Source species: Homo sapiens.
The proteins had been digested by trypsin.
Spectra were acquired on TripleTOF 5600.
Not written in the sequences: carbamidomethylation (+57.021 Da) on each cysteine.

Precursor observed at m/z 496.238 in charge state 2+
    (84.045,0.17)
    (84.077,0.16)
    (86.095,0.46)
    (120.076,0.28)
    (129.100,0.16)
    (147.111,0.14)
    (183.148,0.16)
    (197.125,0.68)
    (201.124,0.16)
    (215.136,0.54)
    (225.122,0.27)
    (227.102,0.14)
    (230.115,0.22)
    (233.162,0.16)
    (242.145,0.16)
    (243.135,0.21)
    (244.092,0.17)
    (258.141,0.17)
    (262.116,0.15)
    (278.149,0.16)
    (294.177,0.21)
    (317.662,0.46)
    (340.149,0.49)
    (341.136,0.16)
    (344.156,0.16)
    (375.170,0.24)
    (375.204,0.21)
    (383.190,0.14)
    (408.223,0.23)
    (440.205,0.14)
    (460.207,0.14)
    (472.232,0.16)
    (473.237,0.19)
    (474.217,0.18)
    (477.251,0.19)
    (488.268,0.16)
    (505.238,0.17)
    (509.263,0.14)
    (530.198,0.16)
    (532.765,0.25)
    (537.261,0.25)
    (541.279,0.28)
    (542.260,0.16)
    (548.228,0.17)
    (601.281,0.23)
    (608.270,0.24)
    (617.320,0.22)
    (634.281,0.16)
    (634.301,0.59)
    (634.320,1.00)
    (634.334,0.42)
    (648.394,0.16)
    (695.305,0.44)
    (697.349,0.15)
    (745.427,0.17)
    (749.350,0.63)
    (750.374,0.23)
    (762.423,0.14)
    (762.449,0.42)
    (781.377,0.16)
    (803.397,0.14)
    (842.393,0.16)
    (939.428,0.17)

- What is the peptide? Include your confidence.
  EIDPENFK
Conf.: very strong, 99%
Runners-up: none

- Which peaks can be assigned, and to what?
  84.045 -> imm(E-18), 86.095 -> imm(L/I), 147.111 -> y1, 215.136 -> a2, 225.122 -> b2-18, 243.135 -> b2, 294.177 -> y2, 317.662 -> y5^2, 340.149 -> b3-18, 375.170 -> y6^2, 408.223 -> y3, 537.261 -> y4, 634.320 -> y5, 749.350 -> y6

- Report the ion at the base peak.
  Ion y5 is the peak at m/z 634.320: the last 5 residues (PENFK), charge 1+.

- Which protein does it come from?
  Small subunit processome component 20 homolog (UTP20, O75691), residues 2413 to 2420.